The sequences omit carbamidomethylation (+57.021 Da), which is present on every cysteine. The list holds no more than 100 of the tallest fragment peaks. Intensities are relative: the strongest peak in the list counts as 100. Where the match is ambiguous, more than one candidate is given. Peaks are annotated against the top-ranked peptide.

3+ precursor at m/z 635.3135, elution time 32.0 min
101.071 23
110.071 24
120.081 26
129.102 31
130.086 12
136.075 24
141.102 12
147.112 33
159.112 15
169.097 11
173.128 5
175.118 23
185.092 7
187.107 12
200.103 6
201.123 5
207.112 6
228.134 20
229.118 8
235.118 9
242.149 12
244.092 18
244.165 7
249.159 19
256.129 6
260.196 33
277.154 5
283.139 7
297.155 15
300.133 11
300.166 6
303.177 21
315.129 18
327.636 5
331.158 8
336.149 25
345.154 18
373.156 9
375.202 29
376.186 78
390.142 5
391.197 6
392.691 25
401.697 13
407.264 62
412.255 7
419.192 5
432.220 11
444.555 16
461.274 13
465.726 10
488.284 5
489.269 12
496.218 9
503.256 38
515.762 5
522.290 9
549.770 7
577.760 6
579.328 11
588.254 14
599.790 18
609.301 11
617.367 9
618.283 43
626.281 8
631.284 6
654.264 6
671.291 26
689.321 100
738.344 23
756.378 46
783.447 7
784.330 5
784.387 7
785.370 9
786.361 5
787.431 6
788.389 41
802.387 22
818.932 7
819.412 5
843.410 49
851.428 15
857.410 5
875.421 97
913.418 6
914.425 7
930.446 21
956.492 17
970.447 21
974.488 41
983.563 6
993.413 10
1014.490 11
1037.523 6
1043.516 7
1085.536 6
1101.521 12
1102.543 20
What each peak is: 175.118 = y1, 303.177 = y2, 432.220 = y3, 503.256 = y4, 618.283 = y5, 689.321 = y6, 788.389 = y7, 875.421 = y8, 974.488 = y9, 1102.543 = y10, 300.166 = b2, 588.254 = b4, 345.154 = b5++, 802.387 = b6, 401.697 = b6++, 930.446 = b7, 465.726 = b7++, 857.410 = y8-H2O, 283.139 = b2-NH3, 671.291 = b5-H2O, 336.149 = b5-H2O++, 392.691 = b6-H2O++, 913.418 = b7-NH3, 549.770 = b9-H2O++, 159.112 = VS-CO internal, 169.097 = VS-H2O internal, 187.107 = VS internal, 228.134 = QV internal, 242.149 = LQ internal, 390.142 = CQT internal, 101.071 = Imm-Q, 914.425 = b7-NH3 iso1
Proposed sequence: [Carbamyl]-KQCQTLQVSVADAEQR
Certainty: very strong, 99%
Other contenders: nothing close
PTMs: carbamylation on the N-terminus
Formula: C76H130N26O29S
Calculated monoisotopic mass: 1902.9218 Da
Taxon: Homo sapiens
Measured neutral mass: 1902.919 Da

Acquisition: The sample was sourced from Homo sapiens. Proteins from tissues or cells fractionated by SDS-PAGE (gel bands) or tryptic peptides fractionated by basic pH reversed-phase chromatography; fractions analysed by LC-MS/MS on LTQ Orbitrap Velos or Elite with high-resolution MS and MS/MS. Sample details: clinical group: histologically normal; time: adult; material: esophagus; extract: SDS-PAGE gel protein fractionation; method: gel fractionation, LTQ Orbitrap Velos; fraction: 09. Protein cleavage by trypsin. Tandem mass spectra were obtained by HCD.